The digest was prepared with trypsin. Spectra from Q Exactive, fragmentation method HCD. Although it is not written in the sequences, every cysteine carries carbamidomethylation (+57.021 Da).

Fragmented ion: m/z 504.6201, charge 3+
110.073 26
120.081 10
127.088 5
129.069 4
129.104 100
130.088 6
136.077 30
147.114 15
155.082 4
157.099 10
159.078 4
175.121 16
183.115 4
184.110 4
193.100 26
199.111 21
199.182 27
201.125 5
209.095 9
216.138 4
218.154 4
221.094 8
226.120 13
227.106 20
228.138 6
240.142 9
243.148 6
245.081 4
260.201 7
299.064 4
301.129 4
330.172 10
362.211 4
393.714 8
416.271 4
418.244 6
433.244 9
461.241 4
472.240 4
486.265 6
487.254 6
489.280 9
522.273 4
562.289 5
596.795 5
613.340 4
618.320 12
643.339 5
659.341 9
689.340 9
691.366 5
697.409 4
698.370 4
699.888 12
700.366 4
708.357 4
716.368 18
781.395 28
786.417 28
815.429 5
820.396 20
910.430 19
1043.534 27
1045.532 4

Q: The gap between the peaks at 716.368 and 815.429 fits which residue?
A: Spacing 99.061 -> valine (V), residue mass 99.068.

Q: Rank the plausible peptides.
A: LINKPMVGPEAGGTK 99%

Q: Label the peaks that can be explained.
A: 129.10 (y1-H2O) | 130.09 (y1-NH3) | 147.11 (y1) | 199.18 (a2) | 330.17 (y7++) | 362.21 (y4) | 418.24 (b8-H2O++) | 433.24 (y5) | 522.27 (y11++) | 562.29 (y6) | 643.34 (y13++) | 659.34 (y7) | 691.37 (y14-NH3++) | 697.41 (b6) | 699.89 (y14++) | 716.37 (y8) | 815.43 (y9) | 1043.53 (y11)

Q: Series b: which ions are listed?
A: b6.

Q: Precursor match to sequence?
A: Computed m/z 504.6132, giving +13.7 ppm error.

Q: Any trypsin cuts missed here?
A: None.